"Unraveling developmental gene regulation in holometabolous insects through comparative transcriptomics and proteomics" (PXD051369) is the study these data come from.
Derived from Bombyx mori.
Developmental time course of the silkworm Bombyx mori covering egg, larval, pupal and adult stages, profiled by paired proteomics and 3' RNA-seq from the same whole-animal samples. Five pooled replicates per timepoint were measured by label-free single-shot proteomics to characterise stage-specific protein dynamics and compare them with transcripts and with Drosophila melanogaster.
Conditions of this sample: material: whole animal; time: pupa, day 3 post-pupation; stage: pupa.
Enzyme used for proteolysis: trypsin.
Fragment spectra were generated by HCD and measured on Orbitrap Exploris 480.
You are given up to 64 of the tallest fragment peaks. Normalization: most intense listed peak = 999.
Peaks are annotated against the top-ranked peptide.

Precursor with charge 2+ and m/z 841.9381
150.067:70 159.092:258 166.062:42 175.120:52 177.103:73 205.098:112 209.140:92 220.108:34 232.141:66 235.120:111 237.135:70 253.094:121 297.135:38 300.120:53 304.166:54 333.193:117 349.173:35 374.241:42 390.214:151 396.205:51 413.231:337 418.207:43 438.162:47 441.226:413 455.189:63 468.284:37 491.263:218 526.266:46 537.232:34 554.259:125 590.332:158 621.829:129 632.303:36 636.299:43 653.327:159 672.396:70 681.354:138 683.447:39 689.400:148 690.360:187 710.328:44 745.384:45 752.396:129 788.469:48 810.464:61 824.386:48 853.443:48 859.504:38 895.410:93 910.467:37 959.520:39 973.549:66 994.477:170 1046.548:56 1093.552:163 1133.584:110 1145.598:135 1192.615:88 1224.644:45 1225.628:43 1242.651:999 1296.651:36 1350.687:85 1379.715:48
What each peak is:
m/z 159.092: immonium W
m/z 177.103: a2
m/z 205.098: b2
m/z 209.140: VH-CO internal
m/z 235.120: HP internal
m/z 237.135: VH internal
m/z 304.166: b3
m/z 333.193: y2
m/z 390.214: y3
m/z 413.231: a4
m/z 441.226: b4
m/z 455.189: PGDNA internal
m/z 491.263: y4
m/z 554.259: PGDNAV internal
m/z 590.332: y5
m/z 621.829: y12(2+)
m/z 681.354: y13-H2O(2+)
m/z 689.400: y6
m/z 690.360: y13(2+)
m/z 710.328: b7
m/z 788.469: y7
m/z 859.504: y8
m/z 895.410: b9
m/z 973.549: y9
m/z 994.477: b10
m/z 1093.552: b11
m/z 1145.598: y11
m/z 1192.615: b12
m/z 1224.644: y12-H2O
m/z 1225.628: y12-NH3
m/z 1242.651: y12
m/z 1350.687: b14
m/z 1379.715: y13
Suggested sequence: GFVHPGDNAVVVTGWK
Certainty: 99%
Formula: C78H115N21O21
Precursor error: +2.4 ppm
Explained intensity: 74%
Bond coverage: 12 of 15
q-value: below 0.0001
Residues the ladder does not order: G1-F2, G6-D7, W15-K16